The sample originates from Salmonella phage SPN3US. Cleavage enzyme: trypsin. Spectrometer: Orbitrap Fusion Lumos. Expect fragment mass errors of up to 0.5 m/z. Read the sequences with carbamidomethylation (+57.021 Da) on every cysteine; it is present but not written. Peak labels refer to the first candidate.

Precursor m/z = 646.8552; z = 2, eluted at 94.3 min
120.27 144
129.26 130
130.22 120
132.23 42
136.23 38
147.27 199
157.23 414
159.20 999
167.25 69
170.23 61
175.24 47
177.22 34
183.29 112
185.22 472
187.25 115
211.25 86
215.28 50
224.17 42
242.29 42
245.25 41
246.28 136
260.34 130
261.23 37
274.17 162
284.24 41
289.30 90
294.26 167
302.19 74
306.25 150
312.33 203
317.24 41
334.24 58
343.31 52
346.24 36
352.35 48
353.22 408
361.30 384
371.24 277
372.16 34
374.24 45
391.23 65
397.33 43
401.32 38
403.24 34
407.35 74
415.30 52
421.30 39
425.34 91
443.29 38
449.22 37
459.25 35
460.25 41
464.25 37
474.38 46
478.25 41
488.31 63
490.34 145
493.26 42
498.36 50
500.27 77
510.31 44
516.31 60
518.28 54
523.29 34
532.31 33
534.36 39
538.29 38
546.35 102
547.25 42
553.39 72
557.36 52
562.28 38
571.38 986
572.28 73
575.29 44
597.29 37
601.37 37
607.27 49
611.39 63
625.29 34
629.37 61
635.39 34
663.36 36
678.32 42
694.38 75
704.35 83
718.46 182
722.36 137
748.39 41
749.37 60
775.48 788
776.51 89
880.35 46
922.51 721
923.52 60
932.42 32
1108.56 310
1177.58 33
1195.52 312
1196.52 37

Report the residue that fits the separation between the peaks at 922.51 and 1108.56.
The gap amounts to 186.05; the matching residue is tryptophan (W) at residue mass 186.08.

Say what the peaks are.
* 147.27 = y1 +K
* 260.34 = y2 +L
* 361.30 = y3 +T
* 474.38 = y4 +I
* 571.38 = y5 +P
* 718.46 = y6 +F
* 775.48 = y7 +G
* 922.51 = y8 +F
* 1108.56 = y9 +W
* 1195.52 = y10 +S
* 185.22 = b2 +PS
* 371.24 = b3 +W
* 518.28 = b4 +F
* 575.29 = b5 +G
* 722.36 = b6 +F
* 932.42 = b8 +PI
* 242.29 = y2-H2O
* 553.39 = y5-H2O
* 1177.58 = y10-H2O
* 353.22 = b3-H2O
* 500.27 = b4-H2O
* 557.36 = b5-H2O
* 704.35 = b6-H2O
* 157.23 = a2
* 490.34 = a4
* 694.38 = a6
* 120.27 = imm. F
* 159.20 = imm. W
* 372.16 = b3 iso1
* 572.28 = y5 iso1
* 776.51 = y7 iso1
* 923.52 = y8 iso1
* 1196.52 = y10 iso1

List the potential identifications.
PSWFGFPITLK
Assignment confidence: 0.99

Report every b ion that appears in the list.
b2, b3, b4, b5, b6 and b8.

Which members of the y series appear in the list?
y1, y2, y3, y4, y5, y6, y7, y8, y9 and y10.